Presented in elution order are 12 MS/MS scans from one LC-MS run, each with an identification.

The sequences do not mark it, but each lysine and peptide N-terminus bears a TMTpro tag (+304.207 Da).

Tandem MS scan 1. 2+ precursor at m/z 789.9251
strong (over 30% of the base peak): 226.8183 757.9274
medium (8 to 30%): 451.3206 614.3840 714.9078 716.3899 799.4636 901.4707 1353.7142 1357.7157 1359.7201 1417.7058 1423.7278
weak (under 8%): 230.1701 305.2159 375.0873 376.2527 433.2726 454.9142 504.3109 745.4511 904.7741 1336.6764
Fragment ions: y1 +K at 451.3206, y2 +Y at 614.3840, y4 +GQ at 799.4636, b2 +GA at 433.2726, b3 +A at 504.3109, b5-CH4SO at 716.3899, b7-CH4SO at 901.4707, p-CH4SO++ at 757.9274, tag ion at 305.2159
Interpretation: GAAM[Oxidation]EGQYK [probable, 90%]
Chemical formula: C56[13C]14H113N13[15N]4O21S; Theoretical neutral mass: 1577.8369 Da; Precursor mass error: -0.8 ppm; Bond coverage: 5 of 8; Neutral mass: 1577.836 Da; Order taken from the database: G1-A2, M4-E5, G6-Q7

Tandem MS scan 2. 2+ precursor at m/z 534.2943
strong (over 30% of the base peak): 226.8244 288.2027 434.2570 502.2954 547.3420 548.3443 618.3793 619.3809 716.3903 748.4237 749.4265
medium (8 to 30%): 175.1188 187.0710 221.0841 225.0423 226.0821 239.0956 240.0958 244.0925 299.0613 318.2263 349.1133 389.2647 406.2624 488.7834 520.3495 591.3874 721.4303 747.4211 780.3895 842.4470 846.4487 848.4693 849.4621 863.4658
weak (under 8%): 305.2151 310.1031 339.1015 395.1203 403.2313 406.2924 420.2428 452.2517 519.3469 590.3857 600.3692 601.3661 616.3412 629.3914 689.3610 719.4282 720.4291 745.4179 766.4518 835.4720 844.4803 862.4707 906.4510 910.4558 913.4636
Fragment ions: y1 +R at 175.1188, y2 +L at 288.2027, y3 +D at 403.2313, y4 +V at 502.2954, y6 +GG at 616.3412, b1 +M[Oxidation] at 452.2517, b5 at 780.3895, b4-CH4SO at 601.3661, b5-CH4SO at 716.3903, tag ion at 305.2151
Interpretation: M[Oxidation]GGVDLR [probable, 95%]
Chemical formula: C38[13C]7H79N11[15N]2O14S; Theoretical neutral mass: 1066.5766 Da; Precursor mass error: -2.4 ppm; Bond coverage: 5 of 6; Neutral mass: 1066.574 Da; Order taken from the database: none

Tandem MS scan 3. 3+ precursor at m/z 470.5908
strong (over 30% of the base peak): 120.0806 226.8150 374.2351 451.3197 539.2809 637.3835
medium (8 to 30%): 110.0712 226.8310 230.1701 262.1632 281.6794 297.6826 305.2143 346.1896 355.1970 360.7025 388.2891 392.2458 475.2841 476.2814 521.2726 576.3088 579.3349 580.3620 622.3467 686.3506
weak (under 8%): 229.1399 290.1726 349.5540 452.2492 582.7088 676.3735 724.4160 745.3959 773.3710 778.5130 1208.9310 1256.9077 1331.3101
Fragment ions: y1 +K at 451.3197, y2 +E at 580.3620, y3 +G at 637.3835, y4 +S at 724.4160, b1 +S at 392.2458, b2 +M[Oxidation] at 539.2809, b3 +F at 686.3506, y2-H2O++ at 281.6794, b2-CH4SO at 475.2841, b2-H2O at 521.2726, imm. F at 120.0806, tag ion at 305.2143
Interpretation: SM[Oxidation]FSGEK [confident, 99%]
Chemical formula: C49[13C]14H102N10[15N]4O19S; Theoretical neutral mass: 1408.7517 Da; Precursor mass error: -0.8 ppm; Bond coverage: 6 of 6; Neutral mass: 1408.751 Da; Order taken from the database: none

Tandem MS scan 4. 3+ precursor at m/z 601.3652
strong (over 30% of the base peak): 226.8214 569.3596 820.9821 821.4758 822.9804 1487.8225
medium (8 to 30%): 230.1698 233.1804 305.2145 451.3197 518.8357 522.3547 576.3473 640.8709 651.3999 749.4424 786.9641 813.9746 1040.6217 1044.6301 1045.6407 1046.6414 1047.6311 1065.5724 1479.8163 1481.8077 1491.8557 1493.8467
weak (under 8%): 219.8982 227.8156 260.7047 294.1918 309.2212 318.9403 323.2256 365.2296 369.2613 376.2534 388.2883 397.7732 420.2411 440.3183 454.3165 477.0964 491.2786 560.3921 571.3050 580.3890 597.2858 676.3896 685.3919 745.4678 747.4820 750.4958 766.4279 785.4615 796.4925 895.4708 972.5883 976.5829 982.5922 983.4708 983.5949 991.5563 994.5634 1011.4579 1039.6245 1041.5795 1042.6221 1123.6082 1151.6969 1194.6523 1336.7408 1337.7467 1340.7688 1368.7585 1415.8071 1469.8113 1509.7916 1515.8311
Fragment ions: y1 +K at 451.3197, y2 +A at 522.3547, y3 +E at 651.3999, y4 +D at 766.4279, y5 +E at 895.4708, y7 +GI at 1065.5724, b1++ +K at 369.2613, b2++ +G at 397.7732, b3++ +I at 454.3165, b4++ +E at 518.8357, b5 +D at 1151.6969, b5++ at 576.3473, b6++ +E at 640.8709, b7++ +A at 676.3896, tag ion at 305.2145
Interpretation: KGIEDEAK [confident, 99%]
Chemical formula: C61[13C]21H139N13[15N]6O24; Theoretical neutral mass: 1801.0767 Da; Precursor mass error: -1.6 ppm; Bond coverage: 7 of 7; Neutral mass: 1801.074 Da; Order taken from the database: none

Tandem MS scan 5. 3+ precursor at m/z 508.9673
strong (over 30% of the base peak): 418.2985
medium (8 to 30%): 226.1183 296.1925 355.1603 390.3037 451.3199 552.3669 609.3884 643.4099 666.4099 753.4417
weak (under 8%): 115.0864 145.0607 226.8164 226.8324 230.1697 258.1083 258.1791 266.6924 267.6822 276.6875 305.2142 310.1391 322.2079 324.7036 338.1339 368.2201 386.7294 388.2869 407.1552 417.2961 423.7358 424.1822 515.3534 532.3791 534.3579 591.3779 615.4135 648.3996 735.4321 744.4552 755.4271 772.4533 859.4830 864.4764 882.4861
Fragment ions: y1 +K at 451.3199, y2 +T at 552.3669, y2++ at 276.6875, y3 +G at 609.3884, y4 +G at 666.4099, y5 +S at 753.4417, y6 +E at 882.4861, b1 +I at 418.2985, b2 +P at 515.3534, b3 +Q at 643.4099, b4 +E at 772.4533, b5 +S at 859.4830, y2-H2O at 534.3579, y2-H2O++ at 267.6822, y3-H2O at 591.3779, y3-H2O++ at 296.1925, y4-H2O at 648.3996, y4-H2O++ at 324.7036, y5-H2O at 735.4321, y5-H2O++ at 368.2201, y6-H2O at 864.4764, b4-NH3 at 755.4271, a1 at 390.3037, a3 at 615.4135, a4 at 744.4552, int(SG) at 145.0607, int(PQ) at 226.1183, int(QE) at 258.1083, int(PQE) at 355.1603, tag ion at 305.2142
Interpretation: IPQESGGTK [confident, 99%]
Chemical formula: C54[13C]14H115N13[15N]4O21; Theoretical neutral mass: 1523.8805 Da; Precursor mass error: -0.3 ppm; Bond coverage: 8 of 8; Neutral mass: 1523.880 Da; Order taken from the database: none

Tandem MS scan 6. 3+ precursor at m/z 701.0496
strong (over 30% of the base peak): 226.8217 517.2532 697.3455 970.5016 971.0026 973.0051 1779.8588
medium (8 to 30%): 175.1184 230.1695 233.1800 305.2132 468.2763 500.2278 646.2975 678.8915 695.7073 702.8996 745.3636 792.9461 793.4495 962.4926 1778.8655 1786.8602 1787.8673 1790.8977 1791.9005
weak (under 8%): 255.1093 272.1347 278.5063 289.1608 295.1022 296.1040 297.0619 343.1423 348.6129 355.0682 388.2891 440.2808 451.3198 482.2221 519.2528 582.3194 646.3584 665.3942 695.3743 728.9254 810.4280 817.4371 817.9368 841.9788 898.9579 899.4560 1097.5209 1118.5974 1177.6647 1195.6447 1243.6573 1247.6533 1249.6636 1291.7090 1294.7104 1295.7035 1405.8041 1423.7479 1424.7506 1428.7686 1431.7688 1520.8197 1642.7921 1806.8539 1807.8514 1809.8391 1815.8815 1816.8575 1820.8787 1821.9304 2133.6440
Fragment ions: y1 +R at 175.1184, y2 +N at 289.1608, y4 +PM at 517.2532, y5 +E at 646.2975, y6 +V at 745.3636, y7 +K at 1177.6647, y8 +N at 1291.7090, y8++ at 646.3584, y9++ +I at 702.8996, y11++ +ND at 817.4371, b1 +Y at 468.2763, b2 +N at 582.3194, b3 +D at 697.3455, b4 +I at 810.4280, b6++ +NK at 678.8915, b8++ +VE at 792.9461, y2-NH3 at 272.1347, y4-NH3 at 500.2278, a1 at 440.2808, p-NH3+++ at 695.3743, int(PMN) at 343.1423, tag ion at 305.2132, b8++ isotope at 793.4495, y11++ isotope at 817.9368
Interpretation: YNDINKVEPMNR [confident, 99%]
Chemical formula: C79[13C]14H151N21[15N]4O27S; Theoretical neutral mass: 2100.1283 Da; Precursor mass error: -0.6 ppm; Bond coverage: 10 of 11; Neutral mass: 2100.127 Da; Order taken from the database: P9-M10

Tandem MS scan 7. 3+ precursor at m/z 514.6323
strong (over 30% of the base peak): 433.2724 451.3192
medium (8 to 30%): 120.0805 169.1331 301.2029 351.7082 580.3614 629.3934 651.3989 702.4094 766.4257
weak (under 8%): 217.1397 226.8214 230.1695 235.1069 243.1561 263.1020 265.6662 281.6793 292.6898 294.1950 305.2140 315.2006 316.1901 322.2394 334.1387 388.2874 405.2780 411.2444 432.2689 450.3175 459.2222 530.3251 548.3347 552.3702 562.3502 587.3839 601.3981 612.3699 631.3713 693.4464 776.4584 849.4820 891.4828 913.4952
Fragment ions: y1 +K at 451.3192, y2 +E at 580.3614, y3 +A at 651.3989, y4 +D at 766.4257, y5 +F at 913.4952, b1 +Q at 433.2724, b2 +P at 530.3251, b3 +V at 629.3934, b4 +F at 776.4584, b5 +D at 891.4828, y2-H2O at 562.3502, y2-H2O++ at 281.6793, b3-NH3 at 612.3699, a1 at 405.2780, a3 at 601.3981, int(FD-CO) at 235.1069, int(FD) at 263.1020, int(FDA) at 334.1387, int(PVFD) at 459.2222, imm. F at 120.0805, tag ion at 305.2140
Interpretation: QPVFDAEK [confident, 99%]
Chemical formula: C58[13C]14H114N12[15N]4O20; Theoretical neutral mass: 1540.8746 Da; Precursor mass error: +0.3 ppm; Bond coverage: 7 of 7; Neutral mass: 1540.875 Da; Order taken from the database: none

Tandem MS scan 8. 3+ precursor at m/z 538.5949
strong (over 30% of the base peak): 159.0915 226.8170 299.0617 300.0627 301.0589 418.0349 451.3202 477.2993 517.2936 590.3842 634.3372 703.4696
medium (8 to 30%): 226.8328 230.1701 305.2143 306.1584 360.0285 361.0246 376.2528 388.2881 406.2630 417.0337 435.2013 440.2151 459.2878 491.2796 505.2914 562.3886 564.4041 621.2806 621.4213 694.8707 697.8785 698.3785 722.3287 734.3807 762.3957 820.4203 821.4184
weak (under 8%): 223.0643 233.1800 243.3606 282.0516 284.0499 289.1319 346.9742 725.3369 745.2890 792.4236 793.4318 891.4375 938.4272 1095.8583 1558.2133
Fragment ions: y2 +MR at 306.1584, y3 +E at 435.2013, y4 +W at 621.2806, y5 +T at 722.3287, b2 +GE at 491.2796, b4 +WG at 734.3807, b5 +S at 821.4184, y2-NH3 at 289.1319, imm. W at 159.0915, tag ion at 305.2143
Interpretation: GEWGSATWEMR [confident, 99%]
Chemical formula: C65[13C]7H105N17[15N]2O21S; Theoretical neutral mass: 1612.7629 Da; Precursor mass error: +0.0 ppm; Bond coverage: 7 of 10; Neutral mass: 1612.763 Da; Order taken from the database: G1-E2, W3-G4, M10-R11

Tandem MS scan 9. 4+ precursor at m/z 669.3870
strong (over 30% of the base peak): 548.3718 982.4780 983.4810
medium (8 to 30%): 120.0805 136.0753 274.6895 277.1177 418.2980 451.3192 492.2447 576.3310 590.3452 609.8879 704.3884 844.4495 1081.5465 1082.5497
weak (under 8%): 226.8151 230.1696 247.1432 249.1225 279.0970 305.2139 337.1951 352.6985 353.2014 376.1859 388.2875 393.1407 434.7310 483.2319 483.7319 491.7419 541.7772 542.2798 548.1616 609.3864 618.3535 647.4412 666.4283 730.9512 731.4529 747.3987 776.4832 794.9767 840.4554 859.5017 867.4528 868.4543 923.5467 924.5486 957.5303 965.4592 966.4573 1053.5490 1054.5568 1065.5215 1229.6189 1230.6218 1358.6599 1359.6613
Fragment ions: y6 at 618.3535, y7 +E at 747.3987, y8 +P at 844.4495, y9 +L at 957.5303, b3 +GVD at 576.3310, b6++ +PLK at 609.8879, b7++ +L at 666.4283, b8++ +E at 730.9512, b9++ +Q at 794.9767, b10++ +E at 859.5017, tag ion at 305.2139, b8++ isotope at 731.4529
Interpretation: GVDPLKLEQELPESGVSLR [probable, 90%]
Chemical formula: C106[13C]14H202N26[15N]4O37; Theoretical neutral mass: 2673.5198 Da; Precursor mass error: -0.3 ppm; Bond coverage: 9 of 18; Neutral mass: 2673.519 Da; Order taken from the database: G1-D3, P4-K6, S14-R19
Probably mixed in: LGDNYDVFEVPK (3+), giving y1 at 451.3192, y2 at 548.3718, b3 at 590.3452, y3 at 647.4412, b4 at 704.3884, y4 at 776.4832, b5 at 867.4528, y5 at 923.5467, b6 at 982.4780, b7 at 1081.5465

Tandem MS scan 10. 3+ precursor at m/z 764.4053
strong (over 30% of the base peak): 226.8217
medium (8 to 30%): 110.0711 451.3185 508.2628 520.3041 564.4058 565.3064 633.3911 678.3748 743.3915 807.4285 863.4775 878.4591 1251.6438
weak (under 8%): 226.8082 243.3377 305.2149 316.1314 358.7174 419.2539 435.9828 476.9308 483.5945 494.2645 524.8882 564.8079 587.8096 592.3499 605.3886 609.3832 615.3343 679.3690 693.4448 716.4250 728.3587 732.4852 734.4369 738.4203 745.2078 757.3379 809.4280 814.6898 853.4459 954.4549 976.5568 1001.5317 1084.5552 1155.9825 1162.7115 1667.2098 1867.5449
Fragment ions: y5 at 609.3832, y6 +E at 738.4203, y7 +D at 853.4459, b1 +N at 419.2539, b2 +T at 520.3041, b3 +I at 633.3911, b4 +T at 734.4369, b5 +E at 863.4775, b6 +L at 976.5568, y5-NH3 at 592.3499, y11-CH4SO at 1251.6438, b4-H2O at 716.4250, a3 at 605.3886, int(PAM[Oxidation]) at 316.1314, imm. H at 110.0711, tag ion at 305.2149
Interpretation: NTITELPAM[Oxidation]FDELAHIR [confident, 99%]
Chemical formula: C95[13C]7H164N24[15N]2O31S; Theoretical neutral mass: 2290.1952 Da; Precursor mass error: -0.5 ppm; Bond coverage: 9 of 16; Neutral mass: 2290.194 Da; Order taken from the database: P7-F10, L13-R17

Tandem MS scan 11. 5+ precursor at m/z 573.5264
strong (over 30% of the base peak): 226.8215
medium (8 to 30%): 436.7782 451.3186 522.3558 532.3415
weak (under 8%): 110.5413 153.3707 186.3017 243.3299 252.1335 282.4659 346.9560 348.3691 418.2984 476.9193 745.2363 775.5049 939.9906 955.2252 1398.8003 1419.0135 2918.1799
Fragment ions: y1 +K at 451.3186, y2 +A at 522.3558, y5 +PGV at 775.5049, y6++ +P at 436.7782, b1 +I at 418.2984, b2 +N at 532.3415, b14++ at 939.9906, int(PPG) at 252.1335
Interpretation: INPDEILVAHDELDLPPGVAK [probable, 90%]
Chemical formula: C117[13C]14H213N27[15N]4O39; Theoretical neutral mass: 2862.5988 Da; Precursor mass error: -1.1 ppm; Bond coverage: 7 of 20; Neutral mass: 2862.596 Da; Order taken from the database: P3-D14, P17-V19

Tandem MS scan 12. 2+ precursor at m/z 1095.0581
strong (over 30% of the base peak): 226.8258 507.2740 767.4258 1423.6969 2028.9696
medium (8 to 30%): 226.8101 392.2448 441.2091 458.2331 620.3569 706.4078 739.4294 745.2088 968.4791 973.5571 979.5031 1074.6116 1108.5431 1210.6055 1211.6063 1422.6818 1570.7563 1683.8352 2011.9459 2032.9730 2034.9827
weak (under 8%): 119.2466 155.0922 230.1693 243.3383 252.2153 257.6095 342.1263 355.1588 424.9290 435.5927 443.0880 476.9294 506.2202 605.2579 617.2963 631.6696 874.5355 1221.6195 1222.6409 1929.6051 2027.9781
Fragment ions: y4 at 458.2331, y8 at 968.4791, y10 +EI at 1210.6055, y12 +PD at 1422.6818, b1 +S at 392.2448, b2 +D at 507.2740, b3 +L at 620.3569, b4 +F at 767.4258, b6 +PD at 979.5031, b7 +E at 1108.5431, b8 +I at 1221.6195, y4-NH3 at 441.2091, a4 at 739.4294, int(PDE) at 342.1263, y10 isotope at 1211.6063, y12 isotope at 1423.6969
Interpretation: SDLFPDEIYVFTPEGR [confident, 99%]
Chemical formula: C95[13C]7H150N20[15N]2O31; Theoretical neutral mass: 2188.1013 Da; Precursor mass error: +0.2 ppm; Bond coverage: 8 of 15; Neutral mass: 2188.102 Da; Order taken from the database: P5-D6, Y9-T12, P13-R16

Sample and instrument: The sample was digested using trypsin. Instrument = Orbitrap Fusion Lumos.